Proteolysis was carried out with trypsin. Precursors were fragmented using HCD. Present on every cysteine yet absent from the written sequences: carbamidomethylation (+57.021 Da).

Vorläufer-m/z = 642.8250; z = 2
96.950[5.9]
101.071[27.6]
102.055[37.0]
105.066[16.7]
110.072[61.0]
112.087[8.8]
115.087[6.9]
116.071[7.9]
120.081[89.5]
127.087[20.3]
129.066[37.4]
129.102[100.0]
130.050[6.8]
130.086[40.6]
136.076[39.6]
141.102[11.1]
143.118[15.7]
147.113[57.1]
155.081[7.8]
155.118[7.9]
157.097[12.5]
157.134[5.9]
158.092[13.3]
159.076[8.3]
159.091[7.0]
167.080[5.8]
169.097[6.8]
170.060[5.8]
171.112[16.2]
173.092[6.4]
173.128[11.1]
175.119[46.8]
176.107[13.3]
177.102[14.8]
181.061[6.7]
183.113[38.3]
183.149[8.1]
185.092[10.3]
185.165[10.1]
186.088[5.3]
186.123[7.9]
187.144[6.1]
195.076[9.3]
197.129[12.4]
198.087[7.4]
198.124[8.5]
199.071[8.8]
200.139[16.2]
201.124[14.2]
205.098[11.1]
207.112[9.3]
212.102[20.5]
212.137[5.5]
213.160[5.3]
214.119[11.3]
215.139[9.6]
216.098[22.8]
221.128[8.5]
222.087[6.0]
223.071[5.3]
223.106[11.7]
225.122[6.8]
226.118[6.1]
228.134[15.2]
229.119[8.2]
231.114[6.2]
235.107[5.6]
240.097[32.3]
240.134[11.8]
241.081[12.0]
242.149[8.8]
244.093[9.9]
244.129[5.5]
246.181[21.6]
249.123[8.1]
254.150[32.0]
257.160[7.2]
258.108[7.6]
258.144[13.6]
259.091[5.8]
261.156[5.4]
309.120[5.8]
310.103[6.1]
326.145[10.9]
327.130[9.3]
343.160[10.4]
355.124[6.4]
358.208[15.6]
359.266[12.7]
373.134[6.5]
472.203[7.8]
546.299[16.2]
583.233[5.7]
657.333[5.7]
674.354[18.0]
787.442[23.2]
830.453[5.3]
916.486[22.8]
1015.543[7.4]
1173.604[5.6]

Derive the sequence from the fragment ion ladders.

The precursor sits at m/z 642.8250 with charge 2+, so the neutral mass is 1283.635 Da.

y fragments, read from the C-terminus, starting with one water and one proton (19.018):
y1 147.113: +128.095 = K
y2 246.181: +99.068 = V
y3 359.266: +113.085 = L/I
y? 830.453: +471.187 = a gap, not read here
y? 1173.604: +343.151 = a gap, not read here
MH+ minus the last y ion: 111.04 = a gap, not read here

b fragments, read from the N-terminus, starting with one proton (1.007):
b? 240.097: +239.090 = a gap, not read here
b? 327.130: +87.033 = S

Given the precursor mass, the b ion at 240.097 and the y ion at 1173.604 break bonds that are 128.05 apart: Q
Given the precursor mass, the b ion at 327.130 and the y ion at 830.453 break bonds that are 128.07 apart: Q

Sequence with mass gaps: <111.04>QSQ<471.187>LVK. Mass does not tell L from I, so L stands for either.

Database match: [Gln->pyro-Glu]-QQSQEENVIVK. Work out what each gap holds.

111.04 = [Gln->pyro-Glu]-Q (calculated 111.032)
471.187 = EENV (calculated 471.197)
Whole peptide: calculated 1283.636 Da, measured 1283.635.

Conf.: 0.99
Ion assignments: 147.113 y1, 246.181 y2, 359.266 y3, 830.453 y7, 1173.604 y10, 240.097 b2, 327.130 b3, 129.102 y1-H2O, 130.086 y1-NH3, 222.087 b2-H2O, 223.071 b2-NH3, 309.120 b3-H2O, 310.103 b3-NH3, 212.102 a2, 101.071 immonium Q, 102.055 immonium E